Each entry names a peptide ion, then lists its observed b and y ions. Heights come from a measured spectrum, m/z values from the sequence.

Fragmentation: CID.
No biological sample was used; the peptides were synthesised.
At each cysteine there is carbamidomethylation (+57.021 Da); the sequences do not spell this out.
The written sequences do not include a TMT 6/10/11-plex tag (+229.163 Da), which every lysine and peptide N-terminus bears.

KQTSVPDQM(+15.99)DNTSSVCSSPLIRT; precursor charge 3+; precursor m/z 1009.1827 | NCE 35
1) 389.251 3 "y3"
2) 408.771 10 "b3 2+"
3) 452.287 17 "b4 2+"
4) 502.335 45 "y4"
5) 516.779 3 "y9 2+"
6) 587.428 10 "b1"
7) 599.388 38 "y5"
8) 607.861 100 "b7 2+"
9) 654.335 10 "y12 2+"
10) 671.890 10 "b8 2+"
11) 686.420 28 "y6"
12) 711.356 3 "y13 2+"
13) 715.487 14 "b2"
14) 745.408 10 "b9 2+"
15) 768.870 21 "y14 2+"
16) 773.452 41 "y7"
17) 802.921 66 "b10 2+"
18) 816.534 21 "b3"
19) 842.387 14 "y15 2+"
20) 859.943 31 "b11 2+"
21) 903.566 66 "b4"
22) 906.417 14 "y16 2+"
23) 910.467 31 "b12 2+"
24) 933.482 86 "y8"
25) 953.983 24 "b13 2+"
26) 963.930 41 "y17 2+"
27) 997.499 17 "b14 2+"
28) 1032.551 31 "y9"
29) 1047.033 17 "b15 2+"
30) 1061.991 3 "y19 2+"
31) 1099.688 7 "b6"
32) 1105.507 10 "y20 2+"
33) 1119.583 34 "y10"
34) 1127.048 17 "b16 2+"
35) 1156.031 7 "y21 2+"
36) 1170.564 14 "b17 2+"
37) 1206.615 34 "y11"
38) 1214.080 21 "b18 2+"
39) 1214.714 28 "b7"
40) 1220.060 3 "y22 2+"
41) 1262.607 7 "b19 2+"
42) 1307.662 28 "y12"
43) 1319.149 7 "b20 2+"
44) 1342.773 10 "b8"
45) 1375.691 14 "b21 2+"
46) 1421.705 28 "y13"
47) 1536.732 14 "y14"
48) 1604.835 3 "b10"
49) 1811.826 14 "y16"

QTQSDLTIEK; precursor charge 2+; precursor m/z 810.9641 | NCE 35
1) 358.229 15 "b1"
2) 376.276 27 "y1"
3) 459.276 7 "b2"
4) 505.318 20 "y2"
5) 587.335 11 "b3"
6) 618.402 14 "y3"
7) 674.367 5 "b4"
8) 719.450 16 "y4"
9) 789.394 100 "b5"
10) 832.534 57 "y5"
11) 902.478 10 "b6"
12) 947.561 6 "y6"
13) 1003.526 16 "b7"
14) 1034.593 19 "y7"
15) 1116.610 8 "b8"
16) 1162.652 10 "y8"
17) 1245.652 28 "b9"
18) 1263.699 28 "y9"

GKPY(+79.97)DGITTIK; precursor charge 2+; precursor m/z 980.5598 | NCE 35
1) 376.276 27 "y1"
2) 488.797 2 "y7 2+"
3) 489.360 7 "y2"
4) 550.283 2 "b5 2+"
5) 590.407 8 "y3"
6) 635.336 1 "b7 2+"
7) 644.450 65 "b2"
8) 685.860 1 "b8 2+"
9) 691.455 11 "y4"
10) 792.926 3 "b10 2+"
11) 804.539 3 "y5"
12) 837.468 5 "y10 2+"
13) 861.561 100 "y6"
14) 1099.559 89 "b5"
15) 1156.580 2 "b6"
16) 1219.617 4 "y8"
17) 1269.664 8 "b7"
18) 1316.670 52 "y9"
19) 1584.844 6 "b10"
20) 1673.928 1 "y10"

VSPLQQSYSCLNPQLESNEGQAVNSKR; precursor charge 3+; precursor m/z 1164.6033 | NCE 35
1) 329.239 1 "b1"
2) 367.230 3 "y4 2+"
3) 416.271 10 "b2"
4) 452.282 3 "y6 2+"
5) 532.377 2 "y2"
6) 544.822 19 "y8 2+"
7) 609.344 3 "y9 2+"
8) 619.409 5 "y3"
9) 626.407 9 "b4"
10) 666.365 3 "y10 2+"
11) 709.881 28 "y11 2+"
12) 733.452 14 "y4"
13) 754.466 15 "b5"
14) 774.402 10 "y12 2+"
15) 830.944 11 "y13 2+"
16) 832.520 6 "y5"
17) 882.525 18 "b6"
18) 894.974 3 "y14 2+"
19) 903.557 11 "y6"
20) 943.500 100 "y15 2+"
21) 969.557 12 "b7"
22) 1000.522 27 "y16 2+"
23) 1031.616 4 "y7"
24) 1057.064 5 "y17 2+"
25) 1088.637 18 "y8"
26) 1132.620 33 "b8"
27) 1137.079 10 "y18 2+"
28) 1180.595 19 "y19 2+"
29) 1217.680 5 "y9"
30) 1219.652 12 "b9"
31) 1262.127 20 "y20 2+"
32) 1305.643 33 "y21 2+"
33) 1331.723 6 "y10"
34) 1369.672 17 "y22 2+"
35) 1379.683 13 "b10"
36) 1418.755 25 "y11"
37) 1433.701 13 "y23 2+"
38) 1490.243 2 "y24 2+"
39) 1492.767 20 "b11"
40) 1538.770 73 "y25 2+"
41) 1547.797 23 "y12"
42) 1582.286 82 "y26 2+"
43) 1606.810 71 "b12"
44) 1659.345 21 "b26 2+"
45) 1660.882 26 "y13"
46) 1788.940 2 "y14"
47) 1831.921 6 "b14"
48) 1885.993 24 "y15"
49) 1945.005 3 "b15"
50) 2000.036 3 "y16"

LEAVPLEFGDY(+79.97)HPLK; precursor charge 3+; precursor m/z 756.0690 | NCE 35
1) 293.710 1 "y3 2+"
2) 343.254 6 "b1"
3) 362.239 5 "y4 2+"
4) 376.276 30 "y1"
5) 472.297 8 "b2"
6) 483.754 33 "y5 2+"
7) 489.360 10 "y2"
8) 541.268 5 "y6 2+"
9) 543.334 11 "b3"
10) 569.778 22 "y7 2+"
11) 586.413 100 "y3"
12) 642.402 52 "b4"
13) 643.313 83 "y8 2+"
14) 707.834 10 "y9 2+"
15) 723.471 67 "y4"
16) 739.455 11 "b5"
17) 764.376 5 "y10 2+"
18) 812.902 35 "y11 2+"
19) 840.897 32 "b12 2+"
20) 852.539 10 "b6"
21) 862.437 4 "y12 2+"
22) 889.424 4 "b13 2+"
23) 897.955 3 "y13 2+"
24) 945.966 5 "b14 2+"
25) 962.476 2 "y14 2+"
26) 966.501 4 "y5"
27) 981.582 25 "b7"
28) 1081.528 2 "y6"
29) 1128.650 9 "b8"
30) 1138.550 5 "y7"
31) 1185.672 2 "b9"
32) 1285.618 2 "y8"
33) 1300.699 10 "b10"
34) 1543.728 8 "b11"

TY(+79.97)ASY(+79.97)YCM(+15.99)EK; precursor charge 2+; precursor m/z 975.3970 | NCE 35
1) 331.218 18 "b1"
2) 376.276 100 "y1"
3) 505.318 33 "y2"
4) 574.248 75 "b2"
5) 609.742 3 "y6 2+"
6) 645.285 48 "b3"
7) 652.354 13 "y3"
8) 732.317 23 "b4"
9) 810.292 6 "y9 2+"
10) 812.384 36 "y4"
11) 1138.410 38 "b6"
12) 1218.477 26 "y6"
13) 1298.440 16 "b7"
14) 1305.509 43 "y7"
15) 1376.547 70 "y8"
16) 1445.476 14 "b8"
17) 1574.518 45 "b9"
18) 1619.576 15 "y9"

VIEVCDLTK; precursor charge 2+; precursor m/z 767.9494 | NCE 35
1) 329.239 34 "b1"
2) 376.276 23 "y1"
3) 442.323 24 "b2"
4) 477.323 19 "y2"
5) 571.365 58 "b3"
6) 590.407 99 "y3"
7) 670.434 30 "b4"
8) 705.434 17 "y4"
9) 830.464 11 "b5"
10) 865.465 47 "y5"
11) 945.491 100 "b6"
12) 964.534 47 "y6"
13) 1058.575 17 "b7"
14) 1093.576 38 "y7"
15) 1159.623 17 "b8"
16) 1206.660 66 "y8"

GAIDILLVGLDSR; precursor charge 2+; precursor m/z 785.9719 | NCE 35
1) 262.151 54 "y2"
2) 287.192 2 "b1"
3) 358.229 10 "b2"
4) 377.178 7 "y3"
5) 471.313 7 "b3"
6) 490.262 3 "y4"
7) 547.283 8 "y5"
8) 586.340 58 "b4"
9) 607.361 1 "y11 2+"
10) 642.880 9 "y12 2+"
11) 646.352 6 "y6"
12) 699.424 19 "b5"
13) 759.436 11 "y7"
14) 812.508 22 "b6"
15) 872.520 7 "y8"
16) 925.592 33 "b7"
17) 985.604 36 "y9"
18) 1024.660 35 "b8"
19) 1081.682 15 "b9"
20) 1100.631 8 "y10"
21) 1194.766 10 "b10"
22) 1213.715 6 "y11"
23) 1284.752 4 "y12"
24) 1309.793 100 "b11"
25) 1396.825 7 "b12"

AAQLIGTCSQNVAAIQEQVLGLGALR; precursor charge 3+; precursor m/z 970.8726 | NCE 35
1) 288.203 4 "y2"
2) 301.207 3 "b1"
3) 359.240 12 "y3"
4) 399.763 1 "y8 2+"
5) 416.262 46 "y4"
6) 500.303 9 "b3"
7) 528.314 1 "y10 2+"
8) 529.346 31 "y5"
9) 586.367 100 "y6"
10) 592.343 4 "y11 2+"
11) 613.387 13 "b4"
12) 684.404 6 "y13 2+"
13) 699.451 40 "y7"
14) 719.922 7 "y14 2+"
15) 726.471 35 "b5"
16) 769.457 6 "y15 2+"
17) 783.493 10 "b6"
18) 798.520 21 "y8"
19) 826.478 7 "y16 2+"
20) 884.540 16 "b7"
21) 890.507 13 "y17 2+"
22) 926.578 41 "y9"
23) 934.023 37 "y18 2+"
24) 1014.039 1 "y19 2+"
25) 1055.621 24 "y10"
26) 1064.563 9 "y20 2+"
27) 1093.073 3 "y21 2+"
28) 1131.603 6 "b9"
29) 1149.615 19 "y22 2+"
30) 1183.679 40 "y11"
31) 1206.157 1 "y23 2+"
32) 1259.661 9 "b10"
33) 1270.187 3 "y24 2+"
34) 1296.763 12 "y12"
35) 1305.705 3 "y25 2+"
36) 1367.801 13 "y13"
37) 1373.704 3 "b11"
38) 1438.838 6 "y14"
39) 1472.773 18 "b12"
40) 1537.906 1 "y15"
41) 1543.810 7 "b13"
42) 1614.847 9 "b14"
43) 1727.931 21 "b15"
44) 1855.990 4 "b16"

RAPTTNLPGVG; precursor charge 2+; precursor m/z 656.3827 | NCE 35
1) 232.129 1 "y3"
2) 329.182 42 "y4"
3) 386.271 6 "b1"
4) 435.753 21 "b6 2+"
5) 442.266 5 "y5"
6) 457.308 6 "b2"
7) 492.295 52 "b7 2+"
8) 540.822 22 "b8 2+"
9) 556.309 2 "y6"
10) 569.333 76 "b9 2+"
11) 618.867 100 "b10 2+"
12) 756.457 2 "b5"
13) 855.457 4 "y9"
14) 870.500 12 "b6"
15) 926.494 3 "y10"
16) 983.584 77 "b7"
17) 1137.658 3 "b9"

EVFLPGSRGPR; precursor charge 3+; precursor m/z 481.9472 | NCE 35
1) 175.119 8 "y1"
2) 243.151 1 "y4 2+"
3) 272.172 2 "y2"
4) 286.667 3 "y5 2+"
5) 315.178 2 "y6 2+"
6) 329.193 14 "y3"
7) 359.213 14 "b1"
8) 363.704 46 "y7 2+"
9) 420.246 8 "y8 2+"
10) 458.281 31 "b2"
11) 493.780 7 "y9 2+"
12) 543.314 41 "y10 2+"
13) 558.324 18 "b8 2+"
14) 572.326 3 "y5"
15) 586.835 8 "b9 2+"
16) 605.350 100 "b3"
17) 629.348 6 "y6"
18) 635.361 18 "b10 2+"
19) 718.434 55 "b4"
20) 726.401 21 "y7"
21) 839.485 2 "y8"
22) 872.508 1 "b6"
23) 959.540 1 "b7"